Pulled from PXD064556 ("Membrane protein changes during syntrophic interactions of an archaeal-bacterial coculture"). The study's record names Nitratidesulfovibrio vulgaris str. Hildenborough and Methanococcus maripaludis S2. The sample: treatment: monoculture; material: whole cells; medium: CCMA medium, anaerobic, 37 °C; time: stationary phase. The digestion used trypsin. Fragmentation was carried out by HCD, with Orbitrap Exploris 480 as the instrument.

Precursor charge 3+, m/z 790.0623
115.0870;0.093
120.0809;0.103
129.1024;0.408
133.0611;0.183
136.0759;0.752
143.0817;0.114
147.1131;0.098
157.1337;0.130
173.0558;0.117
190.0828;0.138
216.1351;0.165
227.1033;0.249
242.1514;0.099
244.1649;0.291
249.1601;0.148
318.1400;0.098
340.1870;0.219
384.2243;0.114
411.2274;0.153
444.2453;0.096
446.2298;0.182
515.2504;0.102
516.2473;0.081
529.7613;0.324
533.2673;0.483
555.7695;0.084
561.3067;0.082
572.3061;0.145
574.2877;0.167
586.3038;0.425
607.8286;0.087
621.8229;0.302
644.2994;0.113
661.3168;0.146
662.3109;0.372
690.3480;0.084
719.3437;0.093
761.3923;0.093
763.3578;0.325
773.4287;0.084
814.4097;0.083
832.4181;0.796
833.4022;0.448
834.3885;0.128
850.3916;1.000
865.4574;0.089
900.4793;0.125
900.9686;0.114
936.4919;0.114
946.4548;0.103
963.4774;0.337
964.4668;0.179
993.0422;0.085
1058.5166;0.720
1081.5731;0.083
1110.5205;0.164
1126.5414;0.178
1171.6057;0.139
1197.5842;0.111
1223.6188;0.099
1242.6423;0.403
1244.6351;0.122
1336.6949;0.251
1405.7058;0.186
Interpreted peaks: 133.0611: y1 +N, 190.0828: y2 +G, 318.1400: y3 +Q, 446.2298: y4 +K, 533.2673: y5 +S, 763.3578: y7 +TE, 850.3916: y8 +S, 963.4774: y9 +I, 1126.5414: y10 +Y, 1197.5842: y11 +A, 143.0817: b2 +AA, 515.2504: b5 +EDK, 662.3109: b6 +F, 719.3437: b7 +G, 832.4181: b8 +L, 1058.5166: b10 +PE, 529.7613: b10(2+), 1171.6057: b11 +I, 586.3038: b11(2+), 1242.6423: b12 +A, 621.8229: b12(2+), 1405.7058: b13 +Y, 173.0558: y2-NH3, 516.2473: y5-NH3, 946.4548: y9-NH3, 644.2994: b6-H2O, 814.4097: b8-H2O, 115.0870: a2, 216.1351: int(SK), 227.1033: int(PE), 340.1870: int(LPE), 411.2274: int(PEIA), 574.2877: int(PEIAY), 120.0809: immonium F, 136.0759: immonium Y
Possible sequences:
1) AAEDKFGLPEIAYISTESKQGN, 99%
Modified residues: none | Error: +2.4 ppm | Explained intensity: 69% | Protein match: Large ribosomal subunit protein uL3 (rpl3, Q6LX10) | Protein's organism: Methanococcus maripaludis | Precursor neutral mass: 2367.165 Da | Order not fixed by the main ion series: E3-K5, P9-E10, T16-E17